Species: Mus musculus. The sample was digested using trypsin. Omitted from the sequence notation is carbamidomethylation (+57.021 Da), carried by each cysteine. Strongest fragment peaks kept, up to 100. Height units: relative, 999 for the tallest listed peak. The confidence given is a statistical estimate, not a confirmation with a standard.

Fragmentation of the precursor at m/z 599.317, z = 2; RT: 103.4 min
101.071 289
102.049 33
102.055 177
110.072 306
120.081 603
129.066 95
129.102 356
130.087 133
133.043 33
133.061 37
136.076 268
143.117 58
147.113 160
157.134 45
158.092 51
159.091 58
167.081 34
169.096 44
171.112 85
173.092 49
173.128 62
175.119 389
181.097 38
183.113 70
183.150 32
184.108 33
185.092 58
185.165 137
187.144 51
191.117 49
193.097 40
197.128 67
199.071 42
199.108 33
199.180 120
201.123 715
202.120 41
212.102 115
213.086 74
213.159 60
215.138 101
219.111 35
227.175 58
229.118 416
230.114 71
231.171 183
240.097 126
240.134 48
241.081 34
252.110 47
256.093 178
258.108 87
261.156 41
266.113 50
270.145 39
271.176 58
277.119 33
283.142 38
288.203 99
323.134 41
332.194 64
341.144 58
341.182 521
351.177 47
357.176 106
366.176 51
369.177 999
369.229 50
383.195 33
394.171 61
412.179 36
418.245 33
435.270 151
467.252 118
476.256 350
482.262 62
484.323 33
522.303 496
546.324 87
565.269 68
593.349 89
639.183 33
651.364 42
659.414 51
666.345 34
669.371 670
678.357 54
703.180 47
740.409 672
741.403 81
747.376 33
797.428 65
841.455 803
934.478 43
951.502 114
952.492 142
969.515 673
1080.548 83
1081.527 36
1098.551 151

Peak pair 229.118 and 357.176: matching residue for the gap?
That is a gap of 128.058, so it matches glutamine (Q) (residue mass 128.059).

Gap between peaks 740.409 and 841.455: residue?
The gap equals 101.046 and corresponds to threonine (T), which has a residue mass of 101.048.

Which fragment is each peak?
101.071 imm(Q); 102.055 imm(E); 120.081 imm(F); 158.092 y1-NH3+; 173.092 internal TA; 175.119 y1+; 191.117 internal AF-CO; 201.123 a2+; 202.120 internal QT-CO; 212.102 internal QT-H2O; 219.111 internal AF; 229.118 b2+; 230.114 internal QT; 240.097 internal EQ-H2O; 258.108 internal EQ; 271.176 y2-NH3+; 288.203 y2+; 357.176 b3+; 418.245 y3-NH3+; 435.270 y3+; 476.256 y8-H2O++; 522.303 y4+; 651.364 y5-H2O+; 669.371 y5+; 740.409 y6+; 841.455 y7+; 951.502 y8-H2O+; 952.492 y8-NH3+; 969.515 y8+; 1080.548 y9-H2O+; 1081.527 y9-NH3+; 1098.551 y9+

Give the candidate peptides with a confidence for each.
1) VEQTAFSFLR, probability 0.99

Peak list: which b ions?
b2 and b3.

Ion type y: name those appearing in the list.
y1, y2, y3, y4, y5, y6, y7, y8 and y9.